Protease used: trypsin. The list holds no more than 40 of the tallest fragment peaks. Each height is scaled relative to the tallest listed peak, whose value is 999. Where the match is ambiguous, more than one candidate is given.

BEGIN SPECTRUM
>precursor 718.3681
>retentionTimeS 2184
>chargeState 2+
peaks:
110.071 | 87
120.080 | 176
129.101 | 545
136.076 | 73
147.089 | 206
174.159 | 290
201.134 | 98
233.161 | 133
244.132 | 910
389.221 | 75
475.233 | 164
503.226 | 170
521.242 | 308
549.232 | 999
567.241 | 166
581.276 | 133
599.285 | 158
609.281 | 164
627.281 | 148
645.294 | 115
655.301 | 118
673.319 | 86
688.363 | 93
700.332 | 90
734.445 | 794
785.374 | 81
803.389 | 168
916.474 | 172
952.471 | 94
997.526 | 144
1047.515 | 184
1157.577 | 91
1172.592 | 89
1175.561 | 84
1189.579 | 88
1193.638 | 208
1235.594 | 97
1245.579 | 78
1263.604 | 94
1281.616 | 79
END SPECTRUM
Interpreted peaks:
ion	m/z
Imm-F	120.080
y1-H2O	129.101
b3	389.221
y6	688.363
y7-H2O	785.374
y7	803.389
y8	916.474
y9	1047.515
Proposed peptide: LFQMLDTQQSPK
Probability: 0.90
Lower-ranked matches: none close
Modifications: none | Chemical formula: C63H102N16O20S | Theoretical neutral mass: 1434.7177 Da | Error: +2.7 ppm | Intensity explained: 19% | Precursor neutral mass: 1434.722 Da